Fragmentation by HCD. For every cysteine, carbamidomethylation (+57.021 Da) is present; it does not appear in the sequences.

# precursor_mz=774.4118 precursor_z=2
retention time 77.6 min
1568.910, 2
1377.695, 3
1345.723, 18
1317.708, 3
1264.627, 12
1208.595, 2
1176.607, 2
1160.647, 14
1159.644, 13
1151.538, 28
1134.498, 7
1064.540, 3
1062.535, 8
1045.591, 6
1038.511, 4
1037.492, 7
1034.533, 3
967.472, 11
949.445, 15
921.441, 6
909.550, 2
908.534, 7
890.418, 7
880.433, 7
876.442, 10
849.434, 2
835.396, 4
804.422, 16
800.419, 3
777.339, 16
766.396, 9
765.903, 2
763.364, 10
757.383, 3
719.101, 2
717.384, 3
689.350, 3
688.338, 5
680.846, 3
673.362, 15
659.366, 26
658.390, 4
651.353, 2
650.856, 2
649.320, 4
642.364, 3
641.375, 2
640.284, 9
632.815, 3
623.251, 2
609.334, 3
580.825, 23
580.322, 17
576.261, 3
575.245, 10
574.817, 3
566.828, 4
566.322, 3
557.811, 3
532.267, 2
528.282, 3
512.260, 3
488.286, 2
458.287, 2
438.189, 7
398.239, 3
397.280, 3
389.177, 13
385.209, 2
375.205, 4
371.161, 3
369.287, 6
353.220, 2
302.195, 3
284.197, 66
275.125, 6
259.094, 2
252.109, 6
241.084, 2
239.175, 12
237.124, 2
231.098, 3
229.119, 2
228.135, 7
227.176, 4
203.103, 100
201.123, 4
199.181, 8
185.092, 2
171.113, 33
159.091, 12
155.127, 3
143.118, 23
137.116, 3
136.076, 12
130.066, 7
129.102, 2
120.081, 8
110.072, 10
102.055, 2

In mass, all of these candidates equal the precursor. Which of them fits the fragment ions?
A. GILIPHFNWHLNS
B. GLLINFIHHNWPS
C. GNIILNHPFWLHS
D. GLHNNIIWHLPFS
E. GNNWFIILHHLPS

B
b and y ions matched to peaks: 9 for A, 21 for B, 3 for C, 3 for D and 3 for E.

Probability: 99%
Labelled peaks: 203.103 (y2), 284.197 (b3), 171.113 (b2), 1151.538 (y9), 143.118 (a2), 580.825 (b10++ iso1), 1345.723 (b11), 580.322 (b10++), 777.339 (y6), 673.362 (b11++), 1160.647 (b10 iso1), 389.177 (y3), 1159.644 (b10), 159.091 (imm(W)), 1264.627 (y10), 575.245 (internal HHNW), 110.072 (imm(H)), 640.284 (y5), 120.081 (imm(F)), 199.181 (internal LL-CO), 908.534 (b8), 228.135 (internal IN), 1134.498 (y9-NH3), 1037.492 (y8), 890.418 (y7), 438.189 (internal HNW), 275.125 (internal HH), 369.287 (a4), 252.109 (internal HN), 1045.591 (b9), 227.176 (internal LL), 375.205 (internal INF), 658.390 (b6), 1377.695 (y11), 680.846 (y11-NH3++), 632.815 (y10++), 689.350 (y11++), 397.280 (b4), 512.260 (internal NFIH), 765.903 (prec-NH3++), 623.251 (y5-NH3), 641.375 (b6-NH3), 488.286 (internal LINF), 185.092 (y2-H2O)